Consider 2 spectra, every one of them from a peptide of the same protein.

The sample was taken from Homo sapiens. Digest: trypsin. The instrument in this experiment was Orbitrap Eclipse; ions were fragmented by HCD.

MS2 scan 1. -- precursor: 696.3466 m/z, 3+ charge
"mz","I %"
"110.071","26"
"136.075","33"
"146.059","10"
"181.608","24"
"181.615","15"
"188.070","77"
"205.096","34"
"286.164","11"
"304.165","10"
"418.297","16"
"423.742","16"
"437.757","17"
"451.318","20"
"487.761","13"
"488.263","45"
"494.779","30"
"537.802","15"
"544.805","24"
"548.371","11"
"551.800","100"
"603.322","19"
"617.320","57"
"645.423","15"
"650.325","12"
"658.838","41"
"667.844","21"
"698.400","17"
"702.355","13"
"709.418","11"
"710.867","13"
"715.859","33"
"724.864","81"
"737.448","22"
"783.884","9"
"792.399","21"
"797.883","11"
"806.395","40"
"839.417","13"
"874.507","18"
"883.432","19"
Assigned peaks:
y1: 205.096
y2: 304.165
b1: 418.297
b4: 737.448
b5: 874.507
b5²⁺: 437.757
b6²⁺: 494.779
b7²⁺: 551.800
b8²⁺: 617.320
b9²⁺: 667.844
b10²⁺: 724.864
b11²⁺: 806.395
b9-H2O²⁺: 658.838
b10-H2O²⁺: 715.859
b11-NH3²⁺: 797.883
b13-H2O²⁺: 883.432
imm. H: 110.071
imm. Y: 136.075
Top hit: (tmtpro)-LFTAHNNMTNYATVW [firm]

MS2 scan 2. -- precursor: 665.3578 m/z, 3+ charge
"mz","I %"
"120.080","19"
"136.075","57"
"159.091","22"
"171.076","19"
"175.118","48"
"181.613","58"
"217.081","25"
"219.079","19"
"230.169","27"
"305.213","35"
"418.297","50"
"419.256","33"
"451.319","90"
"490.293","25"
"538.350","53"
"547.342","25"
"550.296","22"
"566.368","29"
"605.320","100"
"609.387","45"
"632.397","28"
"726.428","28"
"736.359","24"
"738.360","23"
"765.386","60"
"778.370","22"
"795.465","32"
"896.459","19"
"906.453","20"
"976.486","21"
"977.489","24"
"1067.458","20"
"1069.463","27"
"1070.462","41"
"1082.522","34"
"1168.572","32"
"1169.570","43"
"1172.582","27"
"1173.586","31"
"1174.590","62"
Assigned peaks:
y1: 451.319
y2: 538.350
y3: 609.387
y4: 795.465
b1: 419.256
b2: 550.296
b4: 765.386
b7-H2O: 1082.522
imm. Y: 136.075
imm. W: 159.091
tag ion: 305.213
Top hit: (tmtpro)-NMTNYATVWASK(tmtpro) [firm]

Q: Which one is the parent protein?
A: ATP-dependent RNA helicase A (DHX9, Q08211).

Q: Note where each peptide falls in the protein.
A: LFTAHNNMTNYATVW (738-752), NMTNYATVWASK (744-755).

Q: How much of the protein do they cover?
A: Residue count: 18 covered of 1270 total (1%).